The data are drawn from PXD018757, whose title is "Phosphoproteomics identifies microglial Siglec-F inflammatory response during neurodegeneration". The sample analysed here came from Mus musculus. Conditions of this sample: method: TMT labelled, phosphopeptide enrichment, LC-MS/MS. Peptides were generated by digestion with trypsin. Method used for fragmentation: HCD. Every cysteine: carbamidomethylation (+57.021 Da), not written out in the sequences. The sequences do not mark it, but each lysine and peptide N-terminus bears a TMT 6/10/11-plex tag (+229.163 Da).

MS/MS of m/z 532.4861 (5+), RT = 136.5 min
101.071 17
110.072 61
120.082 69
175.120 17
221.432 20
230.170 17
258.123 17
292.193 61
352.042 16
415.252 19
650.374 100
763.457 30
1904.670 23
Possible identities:
#1 QGT(ph)LEQLQFIPGHHLPQHLR (about even)
Measured neutral mass: 2657.394 Da
What each peak is:
101.071 17 immonium Q
110.072 61 immonium H
120.082 69 immonium F
175.120 17 y1
221.432 20 ?
230.170 17 intact tag
258.123 17 ?
292.193 61 ?
352.042 16 ?
415.252 19 b2
650.374 100 y5
763.457 30 y6
1904.670 23 ?